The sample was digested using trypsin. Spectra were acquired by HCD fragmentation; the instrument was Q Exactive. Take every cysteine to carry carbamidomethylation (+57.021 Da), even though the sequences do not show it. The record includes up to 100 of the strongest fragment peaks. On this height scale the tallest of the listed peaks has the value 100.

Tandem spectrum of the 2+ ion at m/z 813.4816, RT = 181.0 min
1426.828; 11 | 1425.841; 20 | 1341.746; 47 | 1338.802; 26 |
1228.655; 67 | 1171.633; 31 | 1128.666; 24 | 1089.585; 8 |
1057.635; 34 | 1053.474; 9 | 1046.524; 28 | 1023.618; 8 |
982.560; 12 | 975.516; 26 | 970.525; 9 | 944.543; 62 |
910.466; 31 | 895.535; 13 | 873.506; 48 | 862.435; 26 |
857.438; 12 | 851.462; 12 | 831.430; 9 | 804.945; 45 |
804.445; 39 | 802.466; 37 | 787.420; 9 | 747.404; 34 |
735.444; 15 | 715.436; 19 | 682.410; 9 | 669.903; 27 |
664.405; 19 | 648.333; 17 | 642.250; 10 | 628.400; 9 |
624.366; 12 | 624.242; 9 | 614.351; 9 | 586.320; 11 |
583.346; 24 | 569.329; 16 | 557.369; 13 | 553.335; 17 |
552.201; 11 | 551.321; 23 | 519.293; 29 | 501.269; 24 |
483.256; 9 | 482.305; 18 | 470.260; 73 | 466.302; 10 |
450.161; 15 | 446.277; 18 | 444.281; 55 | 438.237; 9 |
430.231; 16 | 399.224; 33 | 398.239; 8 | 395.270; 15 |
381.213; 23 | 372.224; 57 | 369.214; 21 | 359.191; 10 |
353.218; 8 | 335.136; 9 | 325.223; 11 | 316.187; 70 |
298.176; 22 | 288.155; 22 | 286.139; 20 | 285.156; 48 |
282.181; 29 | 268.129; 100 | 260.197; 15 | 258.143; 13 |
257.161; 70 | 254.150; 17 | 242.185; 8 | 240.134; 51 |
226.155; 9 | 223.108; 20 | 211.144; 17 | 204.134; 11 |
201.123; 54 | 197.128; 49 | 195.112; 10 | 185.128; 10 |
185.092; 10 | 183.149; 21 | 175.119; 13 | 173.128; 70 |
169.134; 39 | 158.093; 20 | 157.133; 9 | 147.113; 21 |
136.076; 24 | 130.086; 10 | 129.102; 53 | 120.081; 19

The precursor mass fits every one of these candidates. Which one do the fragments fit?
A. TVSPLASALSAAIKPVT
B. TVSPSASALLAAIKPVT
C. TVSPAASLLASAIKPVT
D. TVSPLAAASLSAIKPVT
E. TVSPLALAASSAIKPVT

The answer is TVSPLALAASSAIKPVT, option E. b and y ion matches: 12 for A, 9 for B, 10 for C, 13 for D and 17 for E.

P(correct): 0.99
Peak assignments:
173.128 a2
316.187 y3
944.543 y10
444.281 y4
201.123 b2
873.506 y9
802.466 y8
1057.635 y11
282.181 PLA internal
669.903 y14^2
1338.802 y14
1128.666 y12
551.321 b6-H2O
288.155 b3
298.176 y3-H2O
369.214 SPLA internal
1425.841 y15
715.436 y7
664.405 b7-H2O
569.329 b6
735.444 b8-H2O
557.369 y5
325.223 KPV internal
359.191 SSAI internal
466.302 PLALA internal
628.400 y6
682.410 b7